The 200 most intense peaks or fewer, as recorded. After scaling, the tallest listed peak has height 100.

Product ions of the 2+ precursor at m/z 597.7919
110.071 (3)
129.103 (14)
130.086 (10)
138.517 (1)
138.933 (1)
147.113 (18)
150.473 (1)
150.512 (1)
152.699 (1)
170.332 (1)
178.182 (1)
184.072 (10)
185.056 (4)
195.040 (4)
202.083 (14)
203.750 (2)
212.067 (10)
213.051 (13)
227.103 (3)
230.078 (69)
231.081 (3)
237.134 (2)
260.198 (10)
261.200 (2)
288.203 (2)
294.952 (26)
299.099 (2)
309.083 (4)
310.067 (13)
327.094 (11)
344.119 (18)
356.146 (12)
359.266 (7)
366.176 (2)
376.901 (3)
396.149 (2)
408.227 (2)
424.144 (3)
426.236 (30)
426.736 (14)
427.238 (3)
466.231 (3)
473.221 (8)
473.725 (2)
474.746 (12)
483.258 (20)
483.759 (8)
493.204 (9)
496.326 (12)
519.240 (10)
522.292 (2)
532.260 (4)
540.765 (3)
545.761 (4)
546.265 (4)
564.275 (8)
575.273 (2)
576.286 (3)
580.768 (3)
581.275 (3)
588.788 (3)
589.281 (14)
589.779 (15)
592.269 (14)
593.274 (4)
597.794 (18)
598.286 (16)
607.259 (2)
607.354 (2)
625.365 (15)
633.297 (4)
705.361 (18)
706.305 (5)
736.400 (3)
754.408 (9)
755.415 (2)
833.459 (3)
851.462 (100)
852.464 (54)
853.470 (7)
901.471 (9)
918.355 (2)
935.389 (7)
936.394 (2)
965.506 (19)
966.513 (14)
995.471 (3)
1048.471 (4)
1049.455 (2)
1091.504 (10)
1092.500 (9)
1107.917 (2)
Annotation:
m/z 147.11: y1 +K
m/z 260.20: y2 +L
m/z 359.27: y3 +V
m/z 496.33: y4 +H
m/z 625.37: y5 +E
m/z 754.41: y6 +E
m/z 851.46: y7 +P
m/z 426.24: y7++
m/z 965.51: y8 +N
m/z 483.26: y8++
m/z 540.77: y9++ +D
m/z 230.08: b2 +ND
m/z 344.12: b3 +N
m/z 935.39: b8
m/z 1048.47: b9 +L
m/z 129.10: y1-H2O
m/z 130.09: y1-NH3
m/z 607.35: y5-H2O
m/z 736.40: y6-H2O
m/z 833.46: y7-H2O
m/z 474.75: y8-NH3++
m/z 532.26: y9-NH3++
m/z 212.07: b2-H2O
m/z 213.05: b2-NH3
m/z 327.09: b3-NH3
m/z 424.14: b4-NH3
m/z 918.36: b8-NH3
m/z 202.08: a2
m/z 588.79: precursor-H2O++
m/z 589.28: precursor-NH3++
m/z 597.79: precursor++
m/z 227.10: internal PE
m/z 237.13: internal HV
m/z 356.15: internal PEE
m/z 366.18: internal EHV
m/z 396.15: internal EEH
m/z 493.20: internal PEEH
m/z 705.36: internal PEEHVL
m/z 110.07: immonium H
m/z 231.08: b2 isotope
m/z 261.20: y2 isotope
m/z 426.74: y7++ isotope
m/z 427.24: y7++ 2nd isotope
m/z 483.76: y8++ isotope
m/z 589.78: precursor-NH3++ isotope
m/z 755.42: y6 isotope
m/z 852.46: y7 isotope
m/z 853.47: y7 2nd isotope
m/z 936.39: b8 isotope
m/z 966.51: y8 isotope
First choice: NDNPEEHVLK
Confidence: 0.99
Other contenders: nothing close
Mods: none
Monoisotopic mass: 1193.5677 Da
Precursor error: +1.3 ppm
Share of listed intensity explained: 75%
Bond coverage: 9 of 9
Protein: Activity-dependent neuroprotector homeobox protein (ADNP, Q9H2P0)
Measured neutral mass: 1193.569 Da
Residues whose order the peaks leave open: none

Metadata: Derived from Homo sapiens. The experiment used HCD for fragmentation.